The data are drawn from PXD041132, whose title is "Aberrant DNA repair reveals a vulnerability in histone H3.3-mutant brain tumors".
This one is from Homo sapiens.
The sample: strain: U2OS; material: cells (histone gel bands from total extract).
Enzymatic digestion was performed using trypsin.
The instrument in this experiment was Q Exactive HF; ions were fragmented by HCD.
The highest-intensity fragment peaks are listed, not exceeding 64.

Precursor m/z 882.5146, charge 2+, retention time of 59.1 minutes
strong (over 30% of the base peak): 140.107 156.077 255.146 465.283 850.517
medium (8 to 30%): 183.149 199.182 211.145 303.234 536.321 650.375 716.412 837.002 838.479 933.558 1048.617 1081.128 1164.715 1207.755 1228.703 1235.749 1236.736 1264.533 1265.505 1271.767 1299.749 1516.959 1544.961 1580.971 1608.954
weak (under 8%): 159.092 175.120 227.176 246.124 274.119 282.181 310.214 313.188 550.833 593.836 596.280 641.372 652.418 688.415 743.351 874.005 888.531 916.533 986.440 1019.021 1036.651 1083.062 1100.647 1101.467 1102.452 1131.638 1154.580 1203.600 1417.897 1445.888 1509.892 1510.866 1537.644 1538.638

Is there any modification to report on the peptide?
The answer is yes: oxidation on M1 and propionylation on K9.

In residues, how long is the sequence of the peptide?
15 amino acid residues.

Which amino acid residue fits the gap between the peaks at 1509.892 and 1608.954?
Difference 99.062, in line with valine (V) (residue mass 99.068).

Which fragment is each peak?
ion	m/z
y1 +H	156.077
y2 +V	255.146
y4 +PL	465.283
y5 +A	536.321
y9	1048.617
b6	716.412
b8 +SL	916.533
b9 +K[Propionyl]	1100.647
b9^2	550.833
b10 +Q	1228.703
b11 +A	1299.749
b11^2	650.375
b13 +PL	1509.892
b14 +V	1608.954
b6-CH4SO	652.418
b9-CH4SO	1036.651
b10-CH4SO	1164.715
b11-CH4SO	1235.749
b11-H2O^2	641.372
b13-CH4SO	1445.888
b14-CH4SO	1544.961
a6	688.415
a8	888.531
p-CH4SO^2	850.517
p-NH3^2	874.005
PL-CO internal	183.149
LI-CO internal	199.182
PL internal	211.145
LI internal	227.176
APL internal	282.181
PLV internal	310.214
K[Propionyl]Q internal	313.188

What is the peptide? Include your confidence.
M[Oxidation]RSVLISLK[Propionyl]QAPLVH
Probability correct: 90%
Next best: none close

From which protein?
Clathrin light chain A (CLTA, P09496), residues 234 to 248.

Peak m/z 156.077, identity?
m/z 156.077 = y1; the last residue (H), charge 1+.

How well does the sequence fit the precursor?
The theoretical m/z is 882.5137, which gives an error of +1.1 ppm.

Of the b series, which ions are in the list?
b6, b8, b9, b10, b11, b13 and b14.